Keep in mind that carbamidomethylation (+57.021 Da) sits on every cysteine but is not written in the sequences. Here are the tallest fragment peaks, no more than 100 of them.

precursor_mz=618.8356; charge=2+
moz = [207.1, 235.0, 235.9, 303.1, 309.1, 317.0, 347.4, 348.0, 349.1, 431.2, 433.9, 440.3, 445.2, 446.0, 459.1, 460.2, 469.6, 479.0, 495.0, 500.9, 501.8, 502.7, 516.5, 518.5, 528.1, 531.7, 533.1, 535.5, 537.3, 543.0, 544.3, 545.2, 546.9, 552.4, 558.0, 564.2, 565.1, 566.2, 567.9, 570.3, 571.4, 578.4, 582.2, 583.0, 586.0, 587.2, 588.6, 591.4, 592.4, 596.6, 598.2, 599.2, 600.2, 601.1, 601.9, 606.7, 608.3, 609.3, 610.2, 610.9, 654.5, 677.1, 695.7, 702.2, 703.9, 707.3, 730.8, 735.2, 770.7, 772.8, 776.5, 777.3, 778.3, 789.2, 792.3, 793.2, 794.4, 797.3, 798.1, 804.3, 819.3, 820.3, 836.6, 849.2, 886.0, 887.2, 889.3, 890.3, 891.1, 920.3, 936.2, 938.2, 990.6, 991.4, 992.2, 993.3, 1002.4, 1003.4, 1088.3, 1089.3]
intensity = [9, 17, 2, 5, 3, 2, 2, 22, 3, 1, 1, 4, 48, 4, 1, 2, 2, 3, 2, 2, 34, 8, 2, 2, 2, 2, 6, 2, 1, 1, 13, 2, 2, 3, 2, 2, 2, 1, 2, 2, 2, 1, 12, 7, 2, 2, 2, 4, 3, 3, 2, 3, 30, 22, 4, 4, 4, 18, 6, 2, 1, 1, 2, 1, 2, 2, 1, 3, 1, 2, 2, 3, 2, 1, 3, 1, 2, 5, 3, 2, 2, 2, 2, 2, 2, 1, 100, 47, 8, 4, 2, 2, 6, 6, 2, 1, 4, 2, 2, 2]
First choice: AYLPGLYASGPK
Posterior probability: 98%
Chemical formula: C59H89N13O16; Calculated monoisotopic mass: 1235.6550 Da; Mass error: +1.3 ppm; Share of listed intensity explained: 50%; Cleavages seen: 5 of 11; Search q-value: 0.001; Protein: Phosphoribulokinase/uridine kinase domain-containing protein (KP509_07G068000, A0A8T2UFX7); Protein positions: 388-399; Precursor neutral mass: 1235.657 Da; Order not shown by the fragments: A1-Y2, L6-S9, G10-K12
Ion assignments:
735.2: y7
792.3: y8 +G
889.3: y9 +P
1002.4: y10 +L
501.8: y10++
235.0: b2 +AY
348.0: b3 +L
445.2: b4 +P
936.2: b9
207.1: a2
587.2: a6
446.0: b4 M+1
793.2: y8 M+1
890.3: y9 M+1
1003.4: y10 M+1

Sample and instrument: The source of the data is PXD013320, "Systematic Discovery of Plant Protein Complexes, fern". Sample species: Ceratopteris richardii. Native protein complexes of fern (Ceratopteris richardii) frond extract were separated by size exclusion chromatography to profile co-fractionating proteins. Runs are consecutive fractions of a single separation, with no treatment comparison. Enzyme used for proteolysis: trypsin. Instrument | Orbitrap Fusion. Fragment m/z values are accurate only to about 0.5.